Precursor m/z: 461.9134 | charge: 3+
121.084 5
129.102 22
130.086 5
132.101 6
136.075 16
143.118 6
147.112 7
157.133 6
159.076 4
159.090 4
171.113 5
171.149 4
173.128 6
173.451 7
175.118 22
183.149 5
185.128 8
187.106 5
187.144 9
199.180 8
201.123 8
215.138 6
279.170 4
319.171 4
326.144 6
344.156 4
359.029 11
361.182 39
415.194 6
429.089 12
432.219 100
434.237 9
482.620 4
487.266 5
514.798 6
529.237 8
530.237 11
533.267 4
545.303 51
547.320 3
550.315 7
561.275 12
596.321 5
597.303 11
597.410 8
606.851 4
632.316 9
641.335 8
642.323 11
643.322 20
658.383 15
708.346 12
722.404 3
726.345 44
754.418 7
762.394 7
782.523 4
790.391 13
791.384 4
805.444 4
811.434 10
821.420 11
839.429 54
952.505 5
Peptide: KGTFYEIIAGER
Chance of being right: 0.99
Mods: none; Formula: C63H98N16O19; Theoretical neutral mass: 1382.7194 Da; Precursor error: -0.8 ppm; Bonds covered: 7 of 11; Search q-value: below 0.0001; Residues whose order the peaks leave open: K1-F4, G10-E11
Fragment assignments: immonium Y at 136.08; internal-IA-CO at 157.13; internal-GT at 159.08; y(1) at 175.12; internal-IA at 185.13; y(3)-NH3 at 344.16; y(3) at 361.18; y(4)-NH3 at 415.19; y(4) at 432.22; b(4) at 434.24; y(5) at 545.30; b(5) at 597.30; y(6) at 658.38; b(6) at 726.35; a(7) at 811.43; b(7)-H2O at 821.42; b(7) at 839.43; b(8) at 952.51

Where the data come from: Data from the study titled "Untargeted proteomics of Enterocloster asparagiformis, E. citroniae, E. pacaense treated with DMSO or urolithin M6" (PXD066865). Sample details: material: cell lysate; treatment: vehicle (DMSO); time: 4 h. Proteins were proteolysed with trypsin. The instrument used was Orbitrap Fusion.